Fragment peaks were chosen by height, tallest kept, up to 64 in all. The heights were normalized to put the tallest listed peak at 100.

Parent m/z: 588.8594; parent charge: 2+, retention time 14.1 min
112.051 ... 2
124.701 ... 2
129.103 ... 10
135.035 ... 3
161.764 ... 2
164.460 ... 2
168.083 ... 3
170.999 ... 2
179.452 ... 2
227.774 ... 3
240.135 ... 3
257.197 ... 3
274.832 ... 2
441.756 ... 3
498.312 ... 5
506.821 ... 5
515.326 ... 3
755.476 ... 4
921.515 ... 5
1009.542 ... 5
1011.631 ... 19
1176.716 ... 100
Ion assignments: 257.197: b2 | 755.476: b6 | 1011.631: b8 | 1176.716: precursor
Proposed peptides:
1. KKKQIEQKF (prob. 90%)
Modified residues: none; Monoisotopic mass: 1175.7026 Da; Precursor mass error: +1.4 ppm; Cleavages seen: 3 of 8; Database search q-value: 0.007; Precursor neutral mass: 1175.704 Da

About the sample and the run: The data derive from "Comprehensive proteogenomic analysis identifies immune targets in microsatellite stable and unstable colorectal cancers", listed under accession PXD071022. Sample origin: Homo sapiens. Conditions of this sample: material: primary tumor tissue (colon); clinical group: colorectal adenocarcinoma; extract: HLA class I peptides (W6/32 immunoprecipitation). Measurement was carried out with no protease digestion. MS/MS acquired on Orbitrap Ascend.